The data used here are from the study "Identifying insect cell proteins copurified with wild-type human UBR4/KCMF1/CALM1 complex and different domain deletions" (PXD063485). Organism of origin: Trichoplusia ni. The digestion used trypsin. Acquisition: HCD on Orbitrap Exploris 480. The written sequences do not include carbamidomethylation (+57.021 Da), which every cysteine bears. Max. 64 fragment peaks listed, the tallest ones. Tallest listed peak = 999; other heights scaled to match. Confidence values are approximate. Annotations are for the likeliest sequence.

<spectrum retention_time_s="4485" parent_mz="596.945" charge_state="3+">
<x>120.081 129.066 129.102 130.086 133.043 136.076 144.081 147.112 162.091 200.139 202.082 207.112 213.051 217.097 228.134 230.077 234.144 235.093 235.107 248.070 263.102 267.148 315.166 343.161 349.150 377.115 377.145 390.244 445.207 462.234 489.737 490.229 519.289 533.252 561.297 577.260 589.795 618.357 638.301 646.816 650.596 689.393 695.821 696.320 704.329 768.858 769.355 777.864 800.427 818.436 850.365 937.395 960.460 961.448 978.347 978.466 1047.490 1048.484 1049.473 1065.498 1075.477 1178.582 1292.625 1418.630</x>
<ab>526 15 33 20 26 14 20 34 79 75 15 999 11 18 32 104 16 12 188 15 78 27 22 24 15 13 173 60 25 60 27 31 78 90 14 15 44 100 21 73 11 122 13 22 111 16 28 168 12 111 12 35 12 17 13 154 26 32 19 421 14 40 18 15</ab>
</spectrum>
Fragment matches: 147.112 (y1) | 234.144 (y2) | 390.244 (y3) | 519.289 (y4) | 618.357 (y5) | 689.393 (y6) | 818.436 (y7) | 978.466 (y8) | 489.737 (y8 2+) | 1065.498 (y9) | 533.252 (y9 2+) | 1178.582 (y10) | 589.795 (y10 2+) | 1292.625 (y11) | 646.816 (y11 2+) | 704.329 (y12 2+) | 777.864 (y13 2+) | 235.107 (b2) | 129.102 (y1-H2O) | 130.086 (y1-NH3) | 800.427 (y7-H2O) | 960.460 (y8-H2O) | 961.448 (y8-NH3) | 1047.490 (y9-H2O) | 638.301 (y11-NH3 2+) | 695.821 (y12-NH3 2+) | 768.858 (y13-H2O 2+) | 217.097 (b2-H2O) | 207.112 (a2) | 200.139 (internal-NI-CO) | 202.082 (internal-DN-CO) | 228.134 (internal-NI) | 230.077 (internal-DN) | 248.070 (internal-SC) | 263.102 (internal-FD) | 315.166 (internal-NIS) | 343.161 (internal-DNI) | 377.145 (internal-FDN) | 490.229 (internal-FDNI) | 120.081 (Imm-F) | 133.043 (Imm-C(cam)) | 696.320 (y12-NH3 2+ isotope) | 769.355 (y13-H2O 2+ isotope) | 1048.484 (y9-H2O isotope)
Putative IDs:
- SFFDNISCEAVERSK | confident
PTMs: only the fixed ones
Chemical formula: C76H117N21O27S
Calculated mass: 1787.8148 Da
Bond coverage: 13 of 14
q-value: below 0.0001
Protein match: Large ribosomal subunit protein eL18 (LOC113498215, A0A7E5W030)
Position in protein: 432-446
Residues the ladder does not order: S1-F2